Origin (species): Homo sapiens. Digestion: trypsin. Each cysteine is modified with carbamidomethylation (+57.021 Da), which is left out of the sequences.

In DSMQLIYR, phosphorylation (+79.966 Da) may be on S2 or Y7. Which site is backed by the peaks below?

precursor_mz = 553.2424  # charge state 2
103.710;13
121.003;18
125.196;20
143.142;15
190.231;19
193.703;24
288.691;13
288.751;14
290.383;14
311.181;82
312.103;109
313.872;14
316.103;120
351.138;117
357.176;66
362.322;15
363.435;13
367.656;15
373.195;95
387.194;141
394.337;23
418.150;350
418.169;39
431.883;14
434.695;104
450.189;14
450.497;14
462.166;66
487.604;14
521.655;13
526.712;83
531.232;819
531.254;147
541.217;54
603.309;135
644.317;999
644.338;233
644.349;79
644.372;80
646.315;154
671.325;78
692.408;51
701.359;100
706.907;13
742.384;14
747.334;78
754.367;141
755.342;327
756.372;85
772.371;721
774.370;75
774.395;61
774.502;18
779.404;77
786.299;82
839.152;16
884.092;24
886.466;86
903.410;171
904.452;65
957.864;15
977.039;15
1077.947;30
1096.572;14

So it is Y7: DSMQLIY[Phospho]R. y3 at 531.232, y4 at 644.317 and y5 at 772.371 can be explained by Y7 but not by S2.

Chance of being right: 99%
Peak assignments: 418.150 y2 | 462.166 b4 | 531.232 y3 | 644.317 y4 | 755.342 y5-17 | 772.371 y5 | 903.410 y6